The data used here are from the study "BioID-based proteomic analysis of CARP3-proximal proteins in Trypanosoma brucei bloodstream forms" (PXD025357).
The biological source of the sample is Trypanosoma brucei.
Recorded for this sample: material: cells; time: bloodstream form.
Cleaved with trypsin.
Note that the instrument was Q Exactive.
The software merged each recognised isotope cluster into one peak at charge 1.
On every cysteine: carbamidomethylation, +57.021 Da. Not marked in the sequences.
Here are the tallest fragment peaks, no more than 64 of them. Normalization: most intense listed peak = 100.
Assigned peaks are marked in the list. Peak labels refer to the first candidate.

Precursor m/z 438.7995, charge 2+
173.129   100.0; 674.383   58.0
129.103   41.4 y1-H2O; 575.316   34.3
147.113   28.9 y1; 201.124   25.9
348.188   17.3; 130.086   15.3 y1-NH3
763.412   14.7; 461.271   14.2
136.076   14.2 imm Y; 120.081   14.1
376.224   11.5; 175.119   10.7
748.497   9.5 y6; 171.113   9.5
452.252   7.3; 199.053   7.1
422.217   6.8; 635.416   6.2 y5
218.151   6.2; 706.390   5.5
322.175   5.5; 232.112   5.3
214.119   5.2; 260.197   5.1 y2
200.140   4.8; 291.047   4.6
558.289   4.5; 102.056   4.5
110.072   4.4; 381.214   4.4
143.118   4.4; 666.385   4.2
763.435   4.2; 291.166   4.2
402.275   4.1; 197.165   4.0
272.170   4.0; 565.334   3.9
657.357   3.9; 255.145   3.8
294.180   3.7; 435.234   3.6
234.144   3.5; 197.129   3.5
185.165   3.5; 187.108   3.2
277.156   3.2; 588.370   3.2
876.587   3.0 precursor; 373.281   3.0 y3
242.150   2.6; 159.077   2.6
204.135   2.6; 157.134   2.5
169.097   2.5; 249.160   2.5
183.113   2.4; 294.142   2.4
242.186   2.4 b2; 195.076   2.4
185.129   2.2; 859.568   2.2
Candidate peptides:
1. KLYVLIK 0.85
2. YIVKILK 0.05
The evidence is split between these peptides.
Molecular formula: C44H77N9O9 | Theoretical neutral mass: 875.5844 Da | Error: +0.0 ppm | Intensity explained: 21% | Bonds covered: 5 of 6 | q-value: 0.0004 | Species: Trypanosoma brucei | Observed mass: 875.584 Da | Order not shown by the fragments: Y3-V4